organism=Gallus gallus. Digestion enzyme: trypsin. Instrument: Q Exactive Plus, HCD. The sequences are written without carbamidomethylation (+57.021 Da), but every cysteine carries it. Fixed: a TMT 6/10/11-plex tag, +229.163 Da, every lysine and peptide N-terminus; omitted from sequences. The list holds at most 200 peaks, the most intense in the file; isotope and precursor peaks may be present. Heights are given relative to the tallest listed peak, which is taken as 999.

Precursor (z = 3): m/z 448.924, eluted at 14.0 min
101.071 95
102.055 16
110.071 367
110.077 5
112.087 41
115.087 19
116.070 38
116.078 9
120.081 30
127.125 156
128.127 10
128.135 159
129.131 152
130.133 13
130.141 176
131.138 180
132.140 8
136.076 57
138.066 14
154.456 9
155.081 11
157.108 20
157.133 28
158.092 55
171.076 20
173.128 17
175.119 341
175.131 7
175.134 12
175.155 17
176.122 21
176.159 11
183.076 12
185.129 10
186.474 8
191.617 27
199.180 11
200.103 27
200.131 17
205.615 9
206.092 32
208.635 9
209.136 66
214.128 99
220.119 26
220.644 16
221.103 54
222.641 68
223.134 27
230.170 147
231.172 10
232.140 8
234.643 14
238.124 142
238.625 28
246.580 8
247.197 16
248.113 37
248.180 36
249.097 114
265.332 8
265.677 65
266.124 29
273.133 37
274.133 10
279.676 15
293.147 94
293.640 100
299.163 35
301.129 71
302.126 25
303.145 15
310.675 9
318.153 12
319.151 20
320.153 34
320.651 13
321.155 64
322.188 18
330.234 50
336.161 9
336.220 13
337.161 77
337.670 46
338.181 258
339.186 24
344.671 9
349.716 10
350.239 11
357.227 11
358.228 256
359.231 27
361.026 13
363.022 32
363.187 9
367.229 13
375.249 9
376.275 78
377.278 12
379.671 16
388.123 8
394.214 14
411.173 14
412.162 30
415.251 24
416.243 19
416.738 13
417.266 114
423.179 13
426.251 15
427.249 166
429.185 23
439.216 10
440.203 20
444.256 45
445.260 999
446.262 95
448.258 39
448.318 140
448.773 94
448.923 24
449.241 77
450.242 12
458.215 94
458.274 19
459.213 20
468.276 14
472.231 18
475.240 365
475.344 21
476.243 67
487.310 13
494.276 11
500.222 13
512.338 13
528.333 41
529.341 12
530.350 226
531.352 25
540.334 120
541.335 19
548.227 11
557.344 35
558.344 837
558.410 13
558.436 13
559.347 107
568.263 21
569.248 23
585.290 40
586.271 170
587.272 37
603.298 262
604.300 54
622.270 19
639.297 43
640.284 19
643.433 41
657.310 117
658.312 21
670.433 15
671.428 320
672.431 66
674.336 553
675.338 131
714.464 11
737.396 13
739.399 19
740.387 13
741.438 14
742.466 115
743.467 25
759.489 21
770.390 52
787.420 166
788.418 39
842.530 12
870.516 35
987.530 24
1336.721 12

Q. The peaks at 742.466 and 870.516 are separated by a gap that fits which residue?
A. Gap: 128.050 | Match: glutamine (Q) | Residue mass: 128.059

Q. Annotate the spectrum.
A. 175.12 is y1 +R, 338.18 is y2 +Y, 475.24 is y3 +H, 238.12 is y3^2, 603.30 is y4 +Q, 674.34 is y5 +A, 337.67 is y5^2, 787.42 is y6 +L, 394.21 is y6^2, 987.53 is y8 +SL, 494.28 is y8^2, 358.23 is b1 +Q, 445.26 is b2 +S, 558.34 is b3 +L, 671.43 is b4 +L, 742.47 is b5 +A, 870.52 is b6 +Q, 157.11 is y1-H2O, 158.09 is y1-NH3, 321.16 is y2-NH3, 458.22 is y3-NH3, 585.29 is y4-H2O, 586.27 is y4-NH3, 293.64 is y4-NH3^2, 657.31 is y5-NH3, 770.39 is y6-NH3, 427.25 is b2-H2O, 540.33 is b3-H2O, 330.23 is a1, 417.27 is a2, 530.35 is a3, 643.43 is a4, 714.46 is a5, 842.53 is a6, 448.92 is precursor^3, 157.13 is int(LA-CO), 185.13 is int(LA), 200.10 is int(AQ), 266.12 is int(QH), 273.13 is int(HY-CO), 301.13 is int(HY), 337.16 is int(AQH), 429.19 is int(QHY), 450.24 is int(LAQH), 500.22 is int(AQHY), 101.07 is imm Q, 110.07 is imm H, 112.09 is imm R-NH3, 136.08 is imm Y, 230.17 is tag ion, 127.13 is reporter ion, 128.13 is reporter ion, 128.14 is reporter ion, 129.13 is reporter ion, 130.13 is reporter ion, 130.14 is reporter ion, 131.14 is reporter ion, 132.14 is reporter ion M+1, 231.17 is tag ion M+1, 238.63 is y3^2 M+1, 274.13 is int(HY-CO) M+1, 339.19 is y2 M+1, 359.23 is b1 M+1, 446.26 is b2 M+1, 476.24 is y3 M+1, 531.35 is a3 M+1, 541.34 is b3-H2O M+1, 559.35 is b3 M+1, 587.27 is y4-NH3 M+1, 604.30 is y4 M+1, 658.31 is y5-NH3 M+1, 672.43 is b4 M+1, 675.34 is y5 M+1, 743.47 is b5 M+1, 788.42 is y6 M+1

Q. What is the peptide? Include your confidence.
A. QSLLAQHYR
Confidence: 99%

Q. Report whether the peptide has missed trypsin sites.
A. No missed cleavages.

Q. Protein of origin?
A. UDP-N-acetylglucosamine pyrophosphorylase 1 like 1 (UAP1L1, A0A8V1AFW1), residues 421 to 429.